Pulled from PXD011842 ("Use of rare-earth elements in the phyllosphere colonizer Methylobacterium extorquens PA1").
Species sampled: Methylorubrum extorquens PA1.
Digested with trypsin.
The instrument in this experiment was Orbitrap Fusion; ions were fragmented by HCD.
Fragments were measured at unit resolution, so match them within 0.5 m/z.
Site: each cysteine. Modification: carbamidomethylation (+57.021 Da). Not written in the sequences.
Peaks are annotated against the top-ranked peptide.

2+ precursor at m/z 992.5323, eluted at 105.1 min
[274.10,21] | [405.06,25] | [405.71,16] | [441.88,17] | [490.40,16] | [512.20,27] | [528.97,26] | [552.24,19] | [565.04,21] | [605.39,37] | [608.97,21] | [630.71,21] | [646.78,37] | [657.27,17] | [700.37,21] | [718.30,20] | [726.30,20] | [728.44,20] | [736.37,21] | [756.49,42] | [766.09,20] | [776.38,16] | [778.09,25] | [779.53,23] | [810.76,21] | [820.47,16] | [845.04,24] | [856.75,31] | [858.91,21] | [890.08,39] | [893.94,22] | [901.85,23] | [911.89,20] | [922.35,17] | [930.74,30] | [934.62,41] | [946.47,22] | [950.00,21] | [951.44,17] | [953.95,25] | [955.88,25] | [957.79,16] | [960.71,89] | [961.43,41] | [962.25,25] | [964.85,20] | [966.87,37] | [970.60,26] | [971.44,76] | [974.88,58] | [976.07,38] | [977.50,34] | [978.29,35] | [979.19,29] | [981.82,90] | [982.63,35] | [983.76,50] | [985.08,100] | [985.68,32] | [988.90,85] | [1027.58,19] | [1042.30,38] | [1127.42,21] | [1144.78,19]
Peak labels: {"y5": 605.39, "b3": 405.06, "y6-18": 700.37, "b2-18": 274.10, "a8": 820.47, "b7-17 or y6": 718.30, "precursor-18^2+": 983.76}
Shortlist:
* QYIGADSLAFLSIPGLYR (0.60)